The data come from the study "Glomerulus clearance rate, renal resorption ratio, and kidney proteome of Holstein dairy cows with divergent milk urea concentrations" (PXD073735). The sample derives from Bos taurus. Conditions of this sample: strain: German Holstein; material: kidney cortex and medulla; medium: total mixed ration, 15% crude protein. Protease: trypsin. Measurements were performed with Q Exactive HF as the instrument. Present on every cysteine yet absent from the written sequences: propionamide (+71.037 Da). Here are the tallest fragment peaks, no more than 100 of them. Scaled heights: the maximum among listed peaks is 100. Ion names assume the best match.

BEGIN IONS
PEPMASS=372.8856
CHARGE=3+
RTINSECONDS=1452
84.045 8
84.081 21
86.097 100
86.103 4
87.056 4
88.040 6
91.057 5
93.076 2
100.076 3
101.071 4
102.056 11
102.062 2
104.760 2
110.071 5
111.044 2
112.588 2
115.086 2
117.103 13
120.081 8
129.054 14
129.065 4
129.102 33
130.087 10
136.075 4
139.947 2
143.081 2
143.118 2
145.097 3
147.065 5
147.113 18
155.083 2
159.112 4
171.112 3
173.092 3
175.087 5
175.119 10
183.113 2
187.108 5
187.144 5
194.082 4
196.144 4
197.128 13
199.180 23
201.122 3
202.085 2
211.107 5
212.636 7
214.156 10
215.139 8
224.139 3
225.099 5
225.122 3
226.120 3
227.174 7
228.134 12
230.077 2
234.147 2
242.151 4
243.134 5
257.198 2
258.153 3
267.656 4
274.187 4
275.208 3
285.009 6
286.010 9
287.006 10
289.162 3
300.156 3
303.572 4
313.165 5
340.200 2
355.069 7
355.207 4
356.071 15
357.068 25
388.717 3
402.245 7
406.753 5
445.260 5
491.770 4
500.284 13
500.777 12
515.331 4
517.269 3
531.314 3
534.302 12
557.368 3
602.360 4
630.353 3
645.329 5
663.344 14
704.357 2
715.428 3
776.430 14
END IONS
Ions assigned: 84.045 immonium E-H2O | 84.081 immonium K-NH3 | 86.097 immonium L/I | 101.071 immonium Q | 102.056 immonium E | 129.102 y1-H2O | 130.087 y1-NH3 | 147.113 y1 | 211.107 b2-NH3 | 228.134 b2 | 257.198 y2-H2O | 267.656 y4²⁺ | 275.208 y2 | 300.156 LEG internal | 388.717 y6²⁺ | 445.260 y7²⁺ | 500.284 y8-H2O²⁺ | 500.777 y8-NH3²⁺ | 534.302 y4 | 645.329 y5-H2O | 663.344 y5 | 776.430 y6
Candidate: VQILEGW[Oxidation]KK 75% / none of these 25%
Observed mass: 1115.635 Da